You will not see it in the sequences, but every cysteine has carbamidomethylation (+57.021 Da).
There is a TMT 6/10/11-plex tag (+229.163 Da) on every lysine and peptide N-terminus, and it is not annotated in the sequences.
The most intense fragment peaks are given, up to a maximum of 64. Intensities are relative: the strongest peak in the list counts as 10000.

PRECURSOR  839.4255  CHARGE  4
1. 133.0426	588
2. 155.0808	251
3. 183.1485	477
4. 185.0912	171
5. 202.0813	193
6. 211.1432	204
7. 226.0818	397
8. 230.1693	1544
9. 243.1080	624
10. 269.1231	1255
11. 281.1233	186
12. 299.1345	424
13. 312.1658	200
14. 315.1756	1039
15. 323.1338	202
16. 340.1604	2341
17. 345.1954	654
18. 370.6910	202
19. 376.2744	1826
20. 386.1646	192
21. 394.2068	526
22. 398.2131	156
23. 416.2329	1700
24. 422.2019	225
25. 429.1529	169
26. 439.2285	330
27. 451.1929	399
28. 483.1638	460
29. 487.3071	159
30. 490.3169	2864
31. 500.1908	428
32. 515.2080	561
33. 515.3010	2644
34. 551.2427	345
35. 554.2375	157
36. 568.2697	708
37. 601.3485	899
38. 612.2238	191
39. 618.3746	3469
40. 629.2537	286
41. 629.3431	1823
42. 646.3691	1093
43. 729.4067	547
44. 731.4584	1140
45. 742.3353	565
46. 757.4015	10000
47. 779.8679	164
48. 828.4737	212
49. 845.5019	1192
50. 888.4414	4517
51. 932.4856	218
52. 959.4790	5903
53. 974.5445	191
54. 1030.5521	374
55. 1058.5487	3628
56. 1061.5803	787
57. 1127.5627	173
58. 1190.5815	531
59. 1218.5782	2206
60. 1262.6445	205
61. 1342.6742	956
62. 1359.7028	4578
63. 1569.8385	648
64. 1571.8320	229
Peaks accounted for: 757.4015 b5, 959.4790 b7, 1359.7028 y10, 888.4414 b6, 1058.5487 b8, 618.3746 y3, 490.3169 y2, 515.3010 b3, 340.1604 internal PGNA, 1218.5782 b9, 376.2744 y1, 629.3431 b4, 416.2329 b2, 230.1693 tag ion, 269.1231 internal PGN, 845.5019 y5, 731.4584 y4, 1342.6742 y10-NH3, 601.3485 y3-NH3, 1061.5803 y7, 568.2697 internal PGNAVE, 345.1954 b1, 1569.8385 y12, 243.1080 internal NQ, 133.0426 immonium C(cam), 515.2080 internal PSNSE, 729.4067 a5, 1190.5815 a9, 183.1485 internal PL-CO, 299.1345 internal PSN, 1030.5521 a8, 439.2285 internal PGNAV, 629.2537 internal PSNSEN, 155.0808 internal PG, 828.4737 y5-NH3, 1262.6445 y9, 211.1432 internal PL, 202.0813 internal SN, 386.1646 internal PSNS, 974.5445 y6, 281.1233 internal PSN-H2O, 185.0912 internal PS, 429.1529 internal CPGN, 487.3071 a3
Top candidate: DAVNQMAVCPGNAVEPLPSNSENLQNK
Reliability: 99%
PTMs: only the fixed ones; Mass error: -0.6 ppm; Intensity explained: 90%; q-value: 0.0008; Protein match: Multiple PDZ domain protein (MPDZ, O75970); Measured neutral mass: 3353.673 Da; Residues the ladder does not order: P10-E15, P16-L17, S19-N20

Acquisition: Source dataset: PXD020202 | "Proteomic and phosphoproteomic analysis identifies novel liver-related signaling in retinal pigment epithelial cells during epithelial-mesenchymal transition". The sample derives from Homo sapiens. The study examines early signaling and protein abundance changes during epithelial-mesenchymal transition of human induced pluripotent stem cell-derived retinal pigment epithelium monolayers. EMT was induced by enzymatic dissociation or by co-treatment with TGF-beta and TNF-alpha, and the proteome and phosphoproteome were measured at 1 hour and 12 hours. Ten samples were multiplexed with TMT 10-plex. Recorded for this sample: strain: hiPSC-derived retinal pigment epithelium (from IMR-90 fibroblast iPSCs); material: cells. The sample was digested using trypsin. Acquisition was done on Q Exactive. Charge deconvolution was applied to those fragments whose charge was readable.